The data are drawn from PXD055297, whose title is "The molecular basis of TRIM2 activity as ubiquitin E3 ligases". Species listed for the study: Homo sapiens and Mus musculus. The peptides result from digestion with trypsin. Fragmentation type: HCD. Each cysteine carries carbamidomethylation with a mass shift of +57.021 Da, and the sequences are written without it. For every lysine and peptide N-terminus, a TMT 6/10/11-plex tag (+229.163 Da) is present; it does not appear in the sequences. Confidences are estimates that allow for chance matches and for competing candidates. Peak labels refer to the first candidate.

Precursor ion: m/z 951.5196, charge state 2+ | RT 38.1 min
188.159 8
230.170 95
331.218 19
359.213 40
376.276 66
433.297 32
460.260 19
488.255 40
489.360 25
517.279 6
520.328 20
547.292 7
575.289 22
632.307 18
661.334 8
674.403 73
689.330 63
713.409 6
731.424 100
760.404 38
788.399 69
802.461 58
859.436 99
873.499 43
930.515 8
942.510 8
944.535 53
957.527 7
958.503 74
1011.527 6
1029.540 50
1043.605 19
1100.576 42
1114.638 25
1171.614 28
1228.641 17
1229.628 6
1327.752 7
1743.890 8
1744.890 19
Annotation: y1 at 376.276; y2 at 433.297; y3 at 520.328; y5 at 674.403; y6 at 731.424; y7 at 802.461; y8 at 873.499; y9 at 944.535; y10 at 1043.605; y11 at 1114.638; y14 at 1327.752; b1 at 359.213; b2 at 488.255; b3 at 575.289; b4 at 632.307; b5 at 689.330; b6 at 788.399; b7 at 859.436; b8 at 958.503; b9 at 1029.540; b10 at 1100.576; b11 at 1171.614; b12 at 1228.641; y6-H2O at 713.409; b9-H2O at 1011.527; a1 at 331.218; a2 at 460.260; a3 at 547.292; a5 at 661.334; a6 at 760.404; a8 at 930.515; precursor-H2O++ at 942.510; cleaved tag at 230.170
Match: EESGGVAVAAAGPGSGK - high
Modifications: only the fixed ones | Monoisotopic mass: 1901.0260 Da | Precursor mass error: -0.7 ppm | Share of listed intensity explained: 94% | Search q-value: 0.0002 | Species: Mus musculus | Measured neutral mass: 1901.025 Da | Order not shown by the fragments: P13-G14